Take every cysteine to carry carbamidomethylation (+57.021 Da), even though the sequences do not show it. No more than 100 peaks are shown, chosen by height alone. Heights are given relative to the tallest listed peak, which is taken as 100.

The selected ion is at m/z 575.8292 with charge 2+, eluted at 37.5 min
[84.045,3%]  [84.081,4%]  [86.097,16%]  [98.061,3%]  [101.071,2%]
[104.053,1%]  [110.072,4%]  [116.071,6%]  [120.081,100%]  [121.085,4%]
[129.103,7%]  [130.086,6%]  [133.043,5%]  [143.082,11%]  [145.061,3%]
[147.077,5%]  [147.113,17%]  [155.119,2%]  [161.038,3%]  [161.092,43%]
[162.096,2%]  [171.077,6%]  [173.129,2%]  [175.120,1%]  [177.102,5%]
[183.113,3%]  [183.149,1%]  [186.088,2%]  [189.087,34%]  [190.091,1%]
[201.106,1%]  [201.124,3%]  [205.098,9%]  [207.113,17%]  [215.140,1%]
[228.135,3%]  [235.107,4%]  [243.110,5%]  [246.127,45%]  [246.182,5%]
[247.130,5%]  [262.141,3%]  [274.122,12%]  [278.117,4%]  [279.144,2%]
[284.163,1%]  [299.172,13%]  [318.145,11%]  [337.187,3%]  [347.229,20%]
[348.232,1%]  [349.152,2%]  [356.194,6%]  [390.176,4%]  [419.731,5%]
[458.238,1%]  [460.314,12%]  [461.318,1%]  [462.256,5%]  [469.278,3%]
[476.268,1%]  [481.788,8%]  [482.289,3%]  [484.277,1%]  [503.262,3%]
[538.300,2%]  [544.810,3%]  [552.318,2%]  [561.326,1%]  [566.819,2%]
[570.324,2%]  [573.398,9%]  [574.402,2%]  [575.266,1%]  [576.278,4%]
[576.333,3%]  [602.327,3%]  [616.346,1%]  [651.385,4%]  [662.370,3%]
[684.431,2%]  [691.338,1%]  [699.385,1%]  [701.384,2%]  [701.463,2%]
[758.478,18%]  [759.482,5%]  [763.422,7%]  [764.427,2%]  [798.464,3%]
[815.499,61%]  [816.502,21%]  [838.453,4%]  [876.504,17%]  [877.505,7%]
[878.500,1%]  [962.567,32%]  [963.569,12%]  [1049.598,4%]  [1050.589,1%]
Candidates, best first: {"TSFGGQIITVK": 0.99}
Modified residues: none; Monoisotopic mass: 1149.6394 Da; Mass error: +3.9 ppm; Organism: Photorhabdus laumondii; Measured neutral mass: 1149.644 Da; Residues whose order the peaks leave open: none
Annotation:
120.081 imm(F)
815.499 y8
161.092 a2
189.087 b2
962.567 y9
816.502 y8 isotope
347.229 y3
758.478 y7
147.113 y1
207.113 internal SF-CO
86.097 imm(L/I)
299.172 internal GQI
963.569 y9 isotope
460.314 y4
318.145 b3-H2O
205.098 internal FG
573.398 y5
481.788 y9^2+
129.103 y1-H2O
130.086 y1-NH3
356.194 internal GGQI
171.077 b2-H2O
246.182 y2
243.110 internal GGQ
177.102 internal FG-CO
759.482 y7 isotope
121.085 imm(F) isotope
1049.598 y10
235.107 internal SF
84.081 imm(K-NH3)
390.176 internal FGGQ
183.113 internal TV-H2O
84.045 imm(Q-NH3)
201.124 internal TV
482.289 y9^2+ isotope
701.463 y6
101.071 imm(Q)
566.819 prec-H2O^2+
186.088 internal GQ
173.129 internal TV-CO
349.152 internal SFGG
162.096 a2 isotope
574.402 y5 isotope
684.431 y6-NH3
348.232 y3 isotope
190.091 b2 isotope
461.318 y4 isotope
215.140 internal IT
1050.589 y10 isotope
691.338 b7

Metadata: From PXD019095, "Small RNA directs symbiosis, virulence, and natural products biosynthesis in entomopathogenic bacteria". Sampled organism(s): Photorhabdus laumondii. The sample was digested using trypsin. The data come from Q Exactive.